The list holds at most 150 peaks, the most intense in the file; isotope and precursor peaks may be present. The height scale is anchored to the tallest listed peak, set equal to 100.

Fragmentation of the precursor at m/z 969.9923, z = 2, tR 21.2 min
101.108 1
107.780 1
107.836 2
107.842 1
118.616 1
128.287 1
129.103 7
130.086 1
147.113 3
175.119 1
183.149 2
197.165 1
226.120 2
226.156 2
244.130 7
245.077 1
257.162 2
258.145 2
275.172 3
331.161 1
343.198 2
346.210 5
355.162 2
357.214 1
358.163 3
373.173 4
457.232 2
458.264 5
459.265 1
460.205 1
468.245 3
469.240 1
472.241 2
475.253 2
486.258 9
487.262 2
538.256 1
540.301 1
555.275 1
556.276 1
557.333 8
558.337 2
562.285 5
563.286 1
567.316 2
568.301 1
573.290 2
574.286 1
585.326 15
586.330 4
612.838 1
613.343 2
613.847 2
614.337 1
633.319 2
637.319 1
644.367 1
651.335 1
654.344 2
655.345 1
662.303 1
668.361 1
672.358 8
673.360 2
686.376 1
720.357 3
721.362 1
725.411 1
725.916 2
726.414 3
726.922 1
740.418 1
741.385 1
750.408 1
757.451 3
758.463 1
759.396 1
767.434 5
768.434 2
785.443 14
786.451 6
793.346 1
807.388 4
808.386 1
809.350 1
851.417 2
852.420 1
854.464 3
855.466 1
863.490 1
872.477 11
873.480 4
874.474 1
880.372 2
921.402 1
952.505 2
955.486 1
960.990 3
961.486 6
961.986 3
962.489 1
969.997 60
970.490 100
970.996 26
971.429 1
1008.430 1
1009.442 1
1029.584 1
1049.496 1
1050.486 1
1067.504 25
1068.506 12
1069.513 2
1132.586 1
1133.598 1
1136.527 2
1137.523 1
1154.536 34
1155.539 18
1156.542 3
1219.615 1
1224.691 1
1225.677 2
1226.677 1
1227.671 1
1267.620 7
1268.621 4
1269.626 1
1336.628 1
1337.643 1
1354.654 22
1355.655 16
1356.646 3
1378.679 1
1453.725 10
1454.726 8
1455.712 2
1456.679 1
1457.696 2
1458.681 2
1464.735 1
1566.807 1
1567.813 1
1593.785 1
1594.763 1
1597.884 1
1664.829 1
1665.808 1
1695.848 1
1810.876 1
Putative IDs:
1) KDEIVSISPYSSASEAQK (99%)
Mods: none; Molecular formula: C83H135N21O32; Calculated monoisotopic mass: 1937.9582 Da; Mass error: +6.1 ppm; Protein: CBS domain Related protein (MMP0420, Q6M051); Protein positions: 126-143; Species: Methanococcus maripaludis; Measured neutral mass: 1937.970 Da
Ion assignments: y_1 (147.113) | y_2 (275.172) | y_3 (346.210) | y_4 (475.253) | y_5 (562.285) | y_6 (633.319) | y_7 (720.357) | y_8 (807.388) | y_10 (1067.504) | y_11 (1154.536) | y_12 (1267.620) | y_13 (1354.654) | y_14 (1453.725) | y_15 (1566.807) | y_16 (1695.848) | y_17 (1810.876) | b_2 (244.130) | b_3 (373.173) | b_4 (486.258) | b_5 (585.326) | b_6 (672.358) | b_7 (785.443) | b_8 (872.477) | b_10 (1132.586) | b_11 (1219.615) | b_14 (1464.735) | y_1-18 (129.103) | y_1-17 (130.086) | y_2-18 (257.162) | y_2-17 (258.145) | y_10-18 (1049.496) | y_10-17 (1050.486) | y_11-18 (1136.527) | b_2-18 (226.120) | b_3-18 (355.162) | b_4-18 (468.245) | b_5-18 (567.316) | b_5-17 (568.301) | b_6-18 (654.344) | b_7-18 (767.434) | b_8-18 (854.464) | b_9-17 (952.505) | a_1 (101.108) | a_4 (458.264) | a_5 (557.333) | a_6 (644.367) | a_7 (757.451) | p-18^2 (960.990) | p-17^2 (961.486) | p^2 (969.997) | int(DE) (245.077) | int(DEI) (358.163) | int(DEIV) (457.232) | a_4 iso1 (459.265) | b_4 iso1 (487.262) | a_5 iso1 (558.337) | y_5 iso1 (563.286) | b_5 iso1 (586.330) | b_6-18 iso1 (655.345) | b_6 iso1 (673.360) | y_7 iso1 (721.362) | b_7-18 iso1 (768.434) | b_7 iso1 (786.451) | y_8 iso1 (808.386) | b_8-18 iso1 (855.466) | b_8 iso1 (873.480) | p-17^2 iso1 (961.986) | p-17^2 iso2 (962.489) | p^2 iso1 (970.490) | p^2 iso2 (970.996) | y_10 iso1 (1068.506) | y_10 iso2 (1069.513) | b_10 iso1 (1133.598) | y_11-18 iso1 (1137.523) | y_11 iso1 (1155.539) | y_11 iso2 (1156.542) | y_12 iso1 (1268.621) | y_12 iso2 (1269.626) | y_13 iso1 (1355.655) | y_14 iso1 (1454.726) | y_15 iso1 (1567.813)

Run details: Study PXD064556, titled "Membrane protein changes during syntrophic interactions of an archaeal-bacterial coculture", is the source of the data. Species listed for the study: Nitratidesulfovibrio vulgaris str. Hildenborough and Methanococcus maripaludis S2. Proteolysis was carried out with trypsin. Instrument: Orbitrap Exploris 480 (fragmentation by HCD).